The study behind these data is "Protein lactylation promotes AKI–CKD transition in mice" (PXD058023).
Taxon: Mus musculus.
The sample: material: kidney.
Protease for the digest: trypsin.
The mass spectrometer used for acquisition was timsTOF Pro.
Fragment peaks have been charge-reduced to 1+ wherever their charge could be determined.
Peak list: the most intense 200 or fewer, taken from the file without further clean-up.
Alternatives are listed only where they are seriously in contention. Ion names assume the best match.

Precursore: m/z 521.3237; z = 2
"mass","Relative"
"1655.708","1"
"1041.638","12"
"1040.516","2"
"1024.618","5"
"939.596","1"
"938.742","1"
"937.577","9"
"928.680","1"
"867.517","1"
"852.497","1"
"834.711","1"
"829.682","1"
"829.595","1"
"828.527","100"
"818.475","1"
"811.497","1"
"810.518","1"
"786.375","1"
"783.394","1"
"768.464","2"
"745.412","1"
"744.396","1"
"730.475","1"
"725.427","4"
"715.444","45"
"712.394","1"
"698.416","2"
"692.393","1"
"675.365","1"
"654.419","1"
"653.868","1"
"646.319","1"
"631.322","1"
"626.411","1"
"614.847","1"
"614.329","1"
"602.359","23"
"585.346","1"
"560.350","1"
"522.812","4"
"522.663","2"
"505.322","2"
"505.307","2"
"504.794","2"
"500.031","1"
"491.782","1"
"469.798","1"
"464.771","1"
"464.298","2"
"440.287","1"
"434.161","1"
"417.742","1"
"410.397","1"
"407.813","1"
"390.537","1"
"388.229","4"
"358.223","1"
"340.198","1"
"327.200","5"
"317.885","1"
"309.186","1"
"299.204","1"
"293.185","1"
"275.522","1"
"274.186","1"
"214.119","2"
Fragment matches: 214.12 b(2), 274.19 y(2), 299.20 a(3), 309.19 b(3)-H2O, 327.20 b(3), 358.22 y(5)++, 388.23 y(3), 440.29 b(4), 464.30 y(7)++, 585.35 y(4)-NH3, 602.36 y(4), 654.42 b(5), 698.42 y(5)-NH3, 715.44 y(5), 768.46 b(6), 811.50 y(6)-NH3, 828.53 y(6), 867.52 b(7), 1041.64 parent
Possible identities:
- NVLLK[hydroxyisobutyryl]NVR - 90%
Mods: hydroxyisobutyrylation on K5 | Elemental formula: C46H84N14O13 | Intensity explained: 76% | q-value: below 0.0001 | Protein: Serine/threonine-protein kinase Sgk2 (Sgk2, Q9QZS5) | Location: 85-92 | Protein's organism: Mus musculus | Precursor neutral mass: 1040.633 Da